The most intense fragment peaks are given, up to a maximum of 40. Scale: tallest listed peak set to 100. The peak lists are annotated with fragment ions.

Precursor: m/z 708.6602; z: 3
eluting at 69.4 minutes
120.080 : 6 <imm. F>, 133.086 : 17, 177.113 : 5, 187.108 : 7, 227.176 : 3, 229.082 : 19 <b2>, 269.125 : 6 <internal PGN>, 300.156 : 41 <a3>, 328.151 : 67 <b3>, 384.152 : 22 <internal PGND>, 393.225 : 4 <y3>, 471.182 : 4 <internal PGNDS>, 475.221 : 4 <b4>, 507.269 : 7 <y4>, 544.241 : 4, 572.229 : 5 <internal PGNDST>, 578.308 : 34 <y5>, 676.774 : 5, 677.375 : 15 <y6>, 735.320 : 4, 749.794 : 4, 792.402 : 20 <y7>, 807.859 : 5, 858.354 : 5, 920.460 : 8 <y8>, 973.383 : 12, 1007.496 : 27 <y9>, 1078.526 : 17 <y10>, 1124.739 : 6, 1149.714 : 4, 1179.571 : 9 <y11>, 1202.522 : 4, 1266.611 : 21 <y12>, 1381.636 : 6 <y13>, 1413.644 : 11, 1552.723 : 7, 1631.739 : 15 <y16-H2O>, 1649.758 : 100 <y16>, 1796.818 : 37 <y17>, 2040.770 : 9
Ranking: {"[+42.0106]-ADVFPGNDSTASQDVANRFA": "firm"}
Mods: acetylation on the N-terminus
Formula: C90H134N26O34
Precursor error: +1.5 ppm
Share of listed intensity explained: 81%
From protein: Protein kinase C alpha type (PRKCA, P17252)
Residues: 2-21
Organism: Homo sapiens

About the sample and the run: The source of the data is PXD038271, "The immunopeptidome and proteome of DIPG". The sample was prepared from Homo sapiens. Sample conditions: strain: SU-DIPG38; material: cultured cells; health: diffuse intrinsic pontine glioma; medium: tumor stem medium; extract: HLA-A2 peptide pull-down (BB7.2); method: Q Exactive Plus, nanoLC-MS/MS DDA. The experiment did not involve protease digestion of the sample.